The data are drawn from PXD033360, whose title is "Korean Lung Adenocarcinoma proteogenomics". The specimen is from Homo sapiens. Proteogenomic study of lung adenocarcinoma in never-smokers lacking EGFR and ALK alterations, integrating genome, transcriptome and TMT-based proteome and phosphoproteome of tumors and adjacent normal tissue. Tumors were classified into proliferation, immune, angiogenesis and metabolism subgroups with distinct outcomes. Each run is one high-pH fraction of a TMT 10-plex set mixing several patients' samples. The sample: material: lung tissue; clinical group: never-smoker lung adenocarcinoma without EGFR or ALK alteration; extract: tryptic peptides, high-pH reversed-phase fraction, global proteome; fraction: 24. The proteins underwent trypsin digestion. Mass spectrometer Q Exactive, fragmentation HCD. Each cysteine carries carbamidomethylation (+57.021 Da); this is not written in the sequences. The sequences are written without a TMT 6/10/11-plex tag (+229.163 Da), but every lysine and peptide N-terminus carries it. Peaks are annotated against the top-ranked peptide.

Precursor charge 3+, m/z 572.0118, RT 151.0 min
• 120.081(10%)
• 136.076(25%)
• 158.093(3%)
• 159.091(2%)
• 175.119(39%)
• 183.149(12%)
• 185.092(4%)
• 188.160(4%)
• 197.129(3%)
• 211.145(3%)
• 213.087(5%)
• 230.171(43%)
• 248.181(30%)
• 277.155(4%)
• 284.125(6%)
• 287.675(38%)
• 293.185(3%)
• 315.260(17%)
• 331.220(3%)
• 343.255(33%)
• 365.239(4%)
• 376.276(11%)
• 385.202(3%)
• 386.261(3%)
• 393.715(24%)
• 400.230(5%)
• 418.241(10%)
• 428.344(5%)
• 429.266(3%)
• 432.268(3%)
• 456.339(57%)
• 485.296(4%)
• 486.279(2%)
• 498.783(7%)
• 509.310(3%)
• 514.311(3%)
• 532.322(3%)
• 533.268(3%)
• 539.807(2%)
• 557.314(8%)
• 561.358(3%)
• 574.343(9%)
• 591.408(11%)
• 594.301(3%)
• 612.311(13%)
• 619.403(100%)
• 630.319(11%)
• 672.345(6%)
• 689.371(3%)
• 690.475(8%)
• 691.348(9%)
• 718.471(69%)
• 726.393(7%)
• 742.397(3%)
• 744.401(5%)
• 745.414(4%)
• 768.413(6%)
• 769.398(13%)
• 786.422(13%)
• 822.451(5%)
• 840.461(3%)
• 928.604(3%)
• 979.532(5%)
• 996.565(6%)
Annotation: 175.119 -> y1; 331.220 -> y2; 432.268 -> y3; 574.343 -> y5; 287.675 -> y5++; 689.371 -> y6; 786.422 -> y7; 393.715 -> y7++; 996.565 -> y9; 498.783 -> y9++; 343.255 -> b1; 456.339 -> b2; 619.403 -> b3; 718.471 -> b4; 928.604 -> b6; 158.093 -> y1-NH3; 485.296 -> y4-H2O; 486.279 -> y4-NH3; 557.314 -> y5-NH3; 672.345 -> y6-NH3; 768.413 -> y7-H2O; 769.398 -> y7-NH3; 385.202 -> y7-NH3++; 979.532 -> y9-NH3; 539.807 -> y10-NH3++; 315.260 -> a1; 428.344 -> a2; 591.408 -> a3; 690.475 -> a4; 183.149 -> PL-CO internal; 185.092 -> PD-CO internal; 197.129 -> VP internal; 211.145 -> PL internal; 213.087 -> PD internal; 277.155 -> IY internal; 284.125 -> PDA internal; 400.230 -> AATR internal; 612.311 -> PDAATR internal; 136.076 -> imm Y; 230.171 -> intact tag
Possible sequences:
1) IIYVPLPDAATRR 99%
Mods: only the fixed ones | Theoretical neutral mass: 1713.0140 Da | Error: -0.3 ppm | Species: Homo sapiens | Precursor neutral mass: 1713.014 Da